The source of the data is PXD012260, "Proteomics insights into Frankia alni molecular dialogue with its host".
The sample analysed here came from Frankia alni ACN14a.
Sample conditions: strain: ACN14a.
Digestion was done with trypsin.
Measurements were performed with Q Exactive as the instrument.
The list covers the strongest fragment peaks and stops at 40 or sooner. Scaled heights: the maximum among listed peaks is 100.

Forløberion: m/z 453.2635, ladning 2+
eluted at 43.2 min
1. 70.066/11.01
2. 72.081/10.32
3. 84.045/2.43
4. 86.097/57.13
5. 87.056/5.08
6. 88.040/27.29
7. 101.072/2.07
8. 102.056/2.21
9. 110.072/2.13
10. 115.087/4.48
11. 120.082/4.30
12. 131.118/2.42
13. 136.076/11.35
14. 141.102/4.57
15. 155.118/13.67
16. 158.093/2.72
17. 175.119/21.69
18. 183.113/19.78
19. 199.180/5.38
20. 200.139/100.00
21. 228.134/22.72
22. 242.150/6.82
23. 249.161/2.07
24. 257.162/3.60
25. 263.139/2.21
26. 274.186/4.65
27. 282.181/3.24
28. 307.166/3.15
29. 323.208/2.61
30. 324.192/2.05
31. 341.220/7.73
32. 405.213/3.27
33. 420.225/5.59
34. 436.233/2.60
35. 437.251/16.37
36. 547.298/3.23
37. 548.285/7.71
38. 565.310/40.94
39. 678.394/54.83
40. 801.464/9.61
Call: NLLQYVR 0.99
Modifications: none
Calculated monoisotopic mass: 904.5131 Da
Explained intensity: 77%
Bond coverage: 5 of 6
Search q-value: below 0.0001
Protein: Cytochrome c oxidase subunit 1 (ctaD, Q0RI82)
Protein's organism: Frankia alni
Ion assignments: immonium V at 72.08; immonium Q-NH3 at 84.05; immonium L/I at 86.10; a1 at 87.06; immonium Q at 101.07; immonium Y at 136.08; y1-NH3 at 158.09; y1 at 175.12; a2 at 200.14; b2 at 228.13; int. LQ at 242.15; y2-NH3 at 257.16; int. YV at 263.14; y2 at 274.19; b3-H2O at 323.21; b3-NH3 at 324.19; b3 at 341.22; int. LQY at 405.21; y3-NH3 at 420.23; y3 at 437.25; y4-H2O at 547.30; y4-NH3 at 548.29; y4 at 565.31; y5 at 678.39